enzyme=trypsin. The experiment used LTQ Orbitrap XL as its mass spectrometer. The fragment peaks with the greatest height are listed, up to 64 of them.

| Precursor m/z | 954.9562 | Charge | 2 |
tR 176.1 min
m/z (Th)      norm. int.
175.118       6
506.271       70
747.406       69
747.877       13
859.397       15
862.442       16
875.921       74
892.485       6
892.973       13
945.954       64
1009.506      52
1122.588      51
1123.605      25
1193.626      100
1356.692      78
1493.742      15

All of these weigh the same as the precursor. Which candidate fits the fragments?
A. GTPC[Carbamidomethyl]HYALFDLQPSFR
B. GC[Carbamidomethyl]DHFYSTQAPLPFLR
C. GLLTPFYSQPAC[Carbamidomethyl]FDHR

A fits best. Matched b and y ions: 10 for A, 1 for B and 1 for C.

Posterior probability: 0.99
Peak annotations: 1193.63 = y10; 1356.69 = y11; 875.92 = y14(2+); 506.27 = y4; 747.41 = y6; 945.95 = precursor-18(2+); 1009.51 = y8; 1122.59 = y9; 862.44 = y7; 1493.74 = y12; 175.12 = y1